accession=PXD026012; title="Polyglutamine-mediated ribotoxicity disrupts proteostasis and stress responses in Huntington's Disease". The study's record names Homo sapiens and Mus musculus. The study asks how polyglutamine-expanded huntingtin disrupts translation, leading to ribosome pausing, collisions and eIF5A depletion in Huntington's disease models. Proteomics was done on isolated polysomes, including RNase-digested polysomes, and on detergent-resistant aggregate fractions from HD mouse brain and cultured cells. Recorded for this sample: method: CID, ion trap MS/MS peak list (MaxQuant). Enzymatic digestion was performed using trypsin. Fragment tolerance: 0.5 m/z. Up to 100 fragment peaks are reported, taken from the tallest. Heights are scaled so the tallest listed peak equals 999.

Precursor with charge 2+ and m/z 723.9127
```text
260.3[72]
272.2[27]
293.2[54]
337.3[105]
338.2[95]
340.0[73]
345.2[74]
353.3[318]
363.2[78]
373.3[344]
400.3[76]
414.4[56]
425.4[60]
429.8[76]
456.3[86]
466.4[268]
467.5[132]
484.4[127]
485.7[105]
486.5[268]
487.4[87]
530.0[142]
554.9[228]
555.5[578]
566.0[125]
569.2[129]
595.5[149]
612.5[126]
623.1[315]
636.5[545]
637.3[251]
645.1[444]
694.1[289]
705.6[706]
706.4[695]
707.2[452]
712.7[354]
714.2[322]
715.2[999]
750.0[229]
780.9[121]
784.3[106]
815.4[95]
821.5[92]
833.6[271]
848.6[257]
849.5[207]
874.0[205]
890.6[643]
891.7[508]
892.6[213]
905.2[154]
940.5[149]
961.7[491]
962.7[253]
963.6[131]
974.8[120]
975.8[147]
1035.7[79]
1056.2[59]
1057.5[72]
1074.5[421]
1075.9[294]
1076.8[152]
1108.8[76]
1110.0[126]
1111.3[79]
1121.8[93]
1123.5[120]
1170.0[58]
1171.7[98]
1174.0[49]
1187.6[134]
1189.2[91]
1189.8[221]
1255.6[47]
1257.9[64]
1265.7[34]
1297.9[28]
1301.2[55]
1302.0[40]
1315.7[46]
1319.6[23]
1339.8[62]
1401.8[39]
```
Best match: [Carbamyl]-DVNTDFLLILLK
How sure: 0.85
Modifications: carbamylation on the N-terminus
Chemical formula: C67H111N15O20
Monoisotopic mass: 1445.8130 Da
Mass error: -1.5 ppm
Matched intensity: 31%
Backbone bonds with an ion: 9 of 11
Observed mass: 1445.811 Da
Residues the ladder does not order: D5-F6, L11-K12
Peak identities: 715.2 (precursor-H2O(2+)) | 961.7 (b8) | 645.1 (y11(2+)) | 1074.5 (b9) | 712.7 (y6) | 373.3 (y3) | 1075.9 (y9) | 486.5 (y4) | 848.6 (b7) | 962.7 (b8 13C) | 1189.8 (y10) | 1076.8 (y9 13C) | 595.5 (y10(2+)) | 1187.6 (b10) | 974.8 (y8) | 487.4 (y4 13C) | 456.3 (b4-NH3) | 260.3 (y2)